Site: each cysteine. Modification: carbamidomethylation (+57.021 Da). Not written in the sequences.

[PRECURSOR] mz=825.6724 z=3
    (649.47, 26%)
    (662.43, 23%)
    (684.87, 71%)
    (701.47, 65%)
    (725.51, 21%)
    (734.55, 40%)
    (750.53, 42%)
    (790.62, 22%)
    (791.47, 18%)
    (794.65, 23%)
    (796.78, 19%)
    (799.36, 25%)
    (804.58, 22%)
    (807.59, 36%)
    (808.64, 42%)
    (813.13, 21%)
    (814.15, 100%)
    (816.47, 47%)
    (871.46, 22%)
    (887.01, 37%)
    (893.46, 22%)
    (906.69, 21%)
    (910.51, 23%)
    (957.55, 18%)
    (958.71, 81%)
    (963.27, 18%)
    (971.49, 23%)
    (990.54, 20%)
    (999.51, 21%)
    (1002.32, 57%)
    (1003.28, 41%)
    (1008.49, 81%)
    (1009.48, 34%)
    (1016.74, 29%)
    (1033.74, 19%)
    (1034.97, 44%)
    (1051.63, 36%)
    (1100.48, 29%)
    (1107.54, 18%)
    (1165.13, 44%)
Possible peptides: {"NADM[Oxidation]SEDM[Oxidation]QQDAVDCATTALEK": "60%"}
Peak identities: y6 at 662.43 | y8 at 893.46 | y9 at 1008.49 | y10 at 1107.54 | y16(2+) at 906.69 | b11(2+) at 649.47 | b12(2+) at 684.87 | b13(2+) at 734.55 | b20(2+) at 1100.48 | b21(2+) at 1165.13 | y9-H2O at 990.54 | b13-H2O(2+) at 725.51 | b18-H2O(2+) at 999.51 | b19-H2O(2+) at 1034.97 | y9 isotope at 1009.48

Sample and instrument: The biological material was derived from Magallana gigas. The sample: material: gill mitochondria; extract: phosphoprotein-enriched mitochondrial proteins. The protein sample was treated with trypsin for digestion. Fragment tolerance: 0.5 m/z.